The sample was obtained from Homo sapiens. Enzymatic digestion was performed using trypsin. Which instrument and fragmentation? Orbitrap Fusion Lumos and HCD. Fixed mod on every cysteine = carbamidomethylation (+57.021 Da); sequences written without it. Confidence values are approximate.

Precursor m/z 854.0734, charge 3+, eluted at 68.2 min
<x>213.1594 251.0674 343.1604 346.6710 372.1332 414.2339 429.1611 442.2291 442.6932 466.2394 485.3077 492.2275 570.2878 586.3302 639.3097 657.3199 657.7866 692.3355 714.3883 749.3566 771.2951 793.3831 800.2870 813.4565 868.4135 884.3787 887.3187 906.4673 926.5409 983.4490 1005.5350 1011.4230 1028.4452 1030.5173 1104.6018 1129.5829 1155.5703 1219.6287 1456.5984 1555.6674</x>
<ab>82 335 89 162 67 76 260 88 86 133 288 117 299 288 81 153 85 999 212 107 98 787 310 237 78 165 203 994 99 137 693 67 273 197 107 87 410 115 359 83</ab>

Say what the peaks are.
{"y4": 466.2394, "y6 +PE": 692.3355, "y6++": 346.6710, "y7 +T": 793.3831, "y8 +I": 906.4673, "y9 +V": 1005.5350, "y10 +V": 1104.6018, "y11 +D": 1219.6287, "b4": 343.1604, "b5 +V": 442.2291, "b6 +Q": 570.2878, "b7 +S": 657.3199, "b9 +PN": 868.4135, "b10 +C": 1028.4452, "b14": 1456.5984, "b15 +V": 1555.6674, "b7-H2O": 639.3097, "b10-NH3": 1011.4230, "a5": 414.2339, "int(VI)": 213.1594, "int(PNC)": 372.1332, "int(PSED)": 429.1611}

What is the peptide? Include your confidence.
LGGDVQSPNCPSEDVVITPESFGR (near certain)

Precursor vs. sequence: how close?
The m/z should be 854.0710 in theory, so the error is +2.8 ppm.

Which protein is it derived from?
Interleukin-7 receptor subunit alpha (IL7R, P16871), residues 340 to 363.

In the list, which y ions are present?
y4, y6, y7, y8, y9, y10 and y11.

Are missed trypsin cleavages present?
Zero.